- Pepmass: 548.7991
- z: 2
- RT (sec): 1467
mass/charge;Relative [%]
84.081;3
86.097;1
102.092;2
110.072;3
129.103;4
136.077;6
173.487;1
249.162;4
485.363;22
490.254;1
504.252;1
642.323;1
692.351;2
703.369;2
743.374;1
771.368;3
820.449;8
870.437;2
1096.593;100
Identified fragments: imm K-NH3 (84.081); imm L/I (86.097); imm Y (136.077); a(2)+ (249.162); b(8)++ (490.254); y(6)+ (692.351); y(7)+ (820.449); precursor+ (1096.593)
Top candidate: YLKEKDTTV
Estimated probability: 0.90
Chemical formula: C49H81N11O17
Mass error: +2.2 ppm
Share of listed intensity explained: 75%
Cleavages seen: 3 of 8
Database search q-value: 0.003
Protein: Interferon-related developmental regulator 1 (IFRD1, O00458)
Protein positions: 223-231

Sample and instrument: Organism(s): Homo sapiens. Experimental condition: run type: fraction series; strain: SK-N-MC expressing HLA-A*02:01; material: cells; health: Ewing sarcoma; treatment: untreated; extract: HLA class I peptides (bb7.2 immunoprecipitation); fraction: 10. Protease treatment was omitted before the peptides were measured. Data were collected on Orbitrap Fusion.